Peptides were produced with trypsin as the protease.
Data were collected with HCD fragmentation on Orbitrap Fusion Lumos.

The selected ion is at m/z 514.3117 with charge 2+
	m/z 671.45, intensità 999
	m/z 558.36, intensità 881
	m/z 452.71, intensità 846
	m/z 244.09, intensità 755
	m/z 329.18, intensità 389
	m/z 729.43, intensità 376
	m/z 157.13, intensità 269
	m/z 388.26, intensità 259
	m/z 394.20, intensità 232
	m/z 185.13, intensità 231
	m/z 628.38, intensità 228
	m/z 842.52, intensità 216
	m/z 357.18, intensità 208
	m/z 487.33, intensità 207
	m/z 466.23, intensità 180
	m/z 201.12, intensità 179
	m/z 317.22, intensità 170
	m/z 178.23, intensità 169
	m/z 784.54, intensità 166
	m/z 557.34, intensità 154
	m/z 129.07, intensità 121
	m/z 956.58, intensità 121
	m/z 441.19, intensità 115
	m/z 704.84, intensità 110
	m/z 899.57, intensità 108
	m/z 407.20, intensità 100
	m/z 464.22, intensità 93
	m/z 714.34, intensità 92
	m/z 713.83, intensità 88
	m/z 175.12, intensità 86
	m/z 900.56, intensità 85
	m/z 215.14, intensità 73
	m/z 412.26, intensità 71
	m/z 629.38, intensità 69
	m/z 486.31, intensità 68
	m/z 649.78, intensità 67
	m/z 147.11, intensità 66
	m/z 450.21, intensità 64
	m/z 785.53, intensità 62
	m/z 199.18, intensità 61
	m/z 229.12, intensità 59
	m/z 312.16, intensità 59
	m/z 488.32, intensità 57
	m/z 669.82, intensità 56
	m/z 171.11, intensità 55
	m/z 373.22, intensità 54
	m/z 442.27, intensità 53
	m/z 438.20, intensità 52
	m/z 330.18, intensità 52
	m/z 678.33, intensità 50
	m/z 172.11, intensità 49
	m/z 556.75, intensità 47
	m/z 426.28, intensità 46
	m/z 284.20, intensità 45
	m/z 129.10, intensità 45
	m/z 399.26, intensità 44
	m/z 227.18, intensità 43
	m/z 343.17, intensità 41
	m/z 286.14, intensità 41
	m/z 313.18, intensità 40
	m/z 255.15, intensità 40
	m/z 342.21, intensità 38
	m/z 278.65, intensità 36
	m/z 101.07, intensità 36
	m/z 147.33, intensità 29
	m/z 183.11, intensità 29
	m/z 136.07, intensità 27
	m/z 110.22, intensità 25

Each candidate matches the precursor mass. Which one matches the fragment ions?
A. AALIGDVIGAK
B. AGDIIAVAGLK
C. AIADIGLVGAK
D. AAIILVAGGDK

B = AGDIIAVAGLK. Ion types: b and y; matched: 4 for A, 12 for B, 4 for C and 2 for D.

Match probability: 99%
Fragment ions:
147.11,y1
317.22,y3
388.26,y4
487.33,y5
558.36,y6
671.45,y7
784.54,y8
899.57,y9
956.58,y10
129.07,b2
244.09,b3
357.18,b4
129.10,y1-H2O
101.07,a2
329.18,a4
157.13,IA-CO internal
171.11,AV internal
185.13,IA internal
199.18,II-CO internal
201.12,DI-CO internal
227.18,II internal
229.12,DI internal
284.20,IAV internal